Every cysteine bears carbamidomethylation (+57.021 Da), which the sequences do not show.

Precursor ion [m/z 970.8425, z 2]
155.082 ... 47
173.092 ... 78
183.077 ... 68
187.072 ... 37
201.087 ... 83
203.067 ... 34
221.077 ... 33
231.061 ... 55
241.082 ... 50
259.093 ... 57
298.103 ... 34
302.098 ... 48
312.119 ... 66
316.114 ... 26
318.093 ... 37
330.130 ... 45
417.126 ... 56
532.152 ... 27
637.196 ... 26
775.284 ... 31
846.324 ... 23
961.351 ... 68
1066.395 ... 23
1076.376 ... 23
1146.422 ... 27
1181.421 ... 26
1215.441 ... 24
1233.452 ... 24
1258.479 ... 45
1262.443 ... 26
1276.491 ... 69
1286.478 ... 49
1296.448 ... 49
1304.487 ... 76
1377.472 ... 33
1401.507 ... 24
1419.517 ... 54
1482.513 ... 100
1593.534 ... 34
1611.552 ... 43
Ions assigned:
m/z 221.077: y2 +DS
m/z 637.196: y6
m/z 1066.395: y10
m/z 1181.421: y11 +D
m/z 1296.448: y12 +D
m/z 1482.513: y14 +GE
m/z 1611.552: y15 +E
m/z 201.087: b2 +EA
m/z 330.130: b3 +E
m/z 1146.422: b10
m/z 1233.452: b11 +S
m/z 1304.487: b12 +A
m/z 1419.517: b13 +N[+0.9840]
m/z 203.067: y2-H2O
m/z 318.093: y3-H2O
m/z 1593.534: y15-H2O
m/z 183.077: b2-H2O
m/z 312.119: b3-H2O
m/z 1215.441: b11-H2O
m/z 1286.478: b12-H2O
m/z 1401.507: b13-H2O
m/z 173.092: a2
m/z 1276.491: a12
m/z 187.072: internal EG
m/z 231.061: internal DD
m/z 241.082: internal EE-H2O
m/z 259.093: internal EE
m/z 298.103: internal EEG-H2O
m/z 302.098: internal GED
m/z 316.114: internal EEG
m/z 417.126: internal GEDD
Interpretation: EAEEGEDDRDSAN[+0.9840]GEDDS (confident, 99%)
Chemical formula: C71H105N21O43 | Monoisotopic mass: 1939.6675 Da | Precursor error: +1.5 ppm | Backbone bonds with an ion: 11 of 17 | Organism: Homo sapiens | Order not fixed by the main ion series: E1-A2, G5-E6, R9-D10, G14-D16, D17-S18

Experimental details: Organism: Homo sapiens. The method of fragmentation was HCD.